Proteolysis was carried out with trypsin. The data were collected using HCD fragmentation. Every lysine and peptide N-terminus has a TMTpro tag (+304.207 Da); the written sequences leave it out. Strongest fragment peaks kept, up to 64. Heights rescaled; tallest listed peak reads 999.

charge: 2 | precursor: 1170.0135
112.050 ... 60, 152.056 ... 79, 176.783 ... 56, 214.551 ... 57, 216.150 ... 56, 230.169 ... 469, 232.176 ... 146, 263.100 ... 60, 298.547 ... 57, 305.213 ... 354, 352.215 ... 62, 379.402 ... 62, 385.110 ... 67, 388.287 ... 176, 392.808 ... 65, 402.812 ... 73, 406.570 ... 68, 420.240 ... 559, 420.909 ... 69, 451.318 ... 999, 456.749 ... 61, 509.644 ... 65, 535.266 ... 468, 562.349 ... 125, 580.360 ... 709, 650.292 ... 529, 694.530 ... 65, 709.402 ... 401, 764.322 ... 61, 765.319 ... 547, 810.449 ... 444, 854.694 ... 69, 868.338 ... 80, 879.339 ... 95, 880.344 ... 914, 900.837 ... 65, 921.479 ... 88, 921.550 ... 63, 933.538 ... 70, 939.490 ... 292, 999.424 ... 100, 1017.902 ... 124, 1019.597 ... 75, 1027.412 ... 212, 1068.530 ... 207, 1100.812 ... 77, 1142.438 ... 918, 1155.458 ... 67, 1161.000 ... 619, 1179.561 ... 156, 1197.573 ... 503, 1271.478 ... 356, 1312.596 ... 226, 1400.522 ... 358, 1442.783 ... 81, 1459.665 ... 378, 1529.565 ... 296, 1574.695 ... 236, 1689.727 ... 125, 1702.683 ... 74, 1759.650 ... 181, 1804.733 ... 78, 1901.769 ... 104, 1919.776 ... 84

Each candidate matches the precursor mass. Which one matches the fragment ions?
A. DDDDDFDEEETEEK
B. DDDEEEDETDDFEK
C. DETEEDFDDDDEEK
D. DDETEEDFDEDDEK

The answer is A. b and y ions matched: 24 for A, 9 for B, 7 for C and 8 for D.

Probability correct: 99%
Assignments: int(DF) at 263.100 | cleaved tag at 305.213 | b1 at 420.240 | y1 at 451.318 | b2 at 535.266 | y2-H2O at 562.349 | y2 at 580.360 | b3 at 650.292 | y3 at 709.402 | b4 at 765.319 | y4 at 810.449 | b5 at 880.344 | y5-H2O at 921.479 | y5 at 939.490 | a6 at 999.424 | b6 at 1027.412 | y6 at 1068.530 | b7 at 1142.438 | parent-H2O^2 at 1161.000 | y7-H2O at 1179.561 | y7 at 1197.573 | b8 at 1271.478 | y8 at 1312.596 | b9 at 1400.522 | y9 at 1459.665 | b10 at 1529.565 | y10 at 1574.695 | y11 at 1689.727 | b12 at 1759.650 | y12 at 1804.733 | y13-H2O at 1901.769 | y13 at 1919.776